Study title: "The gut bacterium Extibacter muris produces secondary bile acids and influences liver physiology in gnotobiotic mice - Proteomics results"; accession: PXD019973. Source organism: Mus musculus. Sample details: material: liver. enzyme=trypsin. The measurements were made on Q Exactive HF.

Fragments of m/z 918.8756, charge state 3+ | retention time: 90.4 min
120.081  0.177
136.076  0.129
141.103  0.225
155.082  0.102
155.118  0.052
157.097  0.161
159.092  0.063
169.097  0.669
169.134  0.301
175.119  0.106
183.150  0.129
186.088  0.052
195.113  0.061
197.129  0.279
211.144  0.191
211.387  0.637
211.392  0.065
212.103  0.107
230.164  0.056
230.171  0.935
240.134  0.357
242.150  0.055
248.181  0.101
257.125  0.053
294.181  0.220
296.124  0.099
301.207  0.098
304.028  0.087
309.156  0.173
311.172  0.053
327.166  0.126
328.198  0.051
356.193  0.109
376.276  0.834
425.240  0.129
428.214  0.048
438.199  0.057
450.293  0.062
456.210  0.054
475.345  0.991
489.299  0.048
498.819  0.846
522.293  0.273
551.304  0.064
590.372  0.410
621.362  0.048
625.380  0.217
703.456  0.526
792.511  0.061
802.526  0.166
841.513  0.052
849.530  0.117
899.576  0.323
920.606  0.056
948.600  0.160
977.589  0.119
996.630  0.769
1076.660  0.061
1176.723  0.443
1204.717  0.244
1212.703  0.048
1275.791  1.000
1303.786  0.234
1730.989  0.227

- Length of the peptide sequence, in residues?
  A total of 26 residues.

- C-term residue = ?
  Lysine (K).

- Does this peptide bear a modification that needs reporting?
  Yes, modified as follows: a TMT 6/10/11-plex tag on K26.

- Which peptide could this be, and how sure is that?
  GVAGALRPLLQGAVPAASEPPVLDVK(tmt) (almost certain, 99%)

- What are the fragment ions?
  376.276 -> y1+, 475.345 -> y2+, 590.372 -> y3+, 703.456 -> y4+, 802.526 -> y5+, 899.576 -> y6+, 450.293 -> y6++, 996.630 -> y7+, 498.819 -> y7++, 1212.703 -> y9+, 157.097 -> b2+, 356.193 -> b5+, 625.380 -> b7+, 948.600 -> b10+, 1076.660 -> b11+, 1204.717 -> b13+, 1303.786 -> b14+, 328.198 -> a5+, 920.606 -> a10+, 1176.723 -> a13+, 1275.791 -> a14+, 141.103 -> int. PA-CO, 169.097 -> int. PA, 169.134 -> int. VP-CO, 183.150 -> int. PL-CO, 186.088 -> int. QG, 195.113 -> int. PP, 197.129 -> int. VP, 211.144 -> int. PL, 240.134 -> int. PAA, 242.150 -> int. LQ, 257.125 -> int. QGA, 294.181 -> int. PPV, 327.166 -> int. PAAS, 425.240 -> int. PVLD, 456.210 -> int. PAASE, 522.293 -> int. PPVLD, 621.362 -> int. PPVLDV, 230.171 -> cleaved tag

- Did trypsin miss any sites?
  No.

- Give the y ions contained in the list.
  y1, y2, y3, y4, y5, y6, y7 and y9.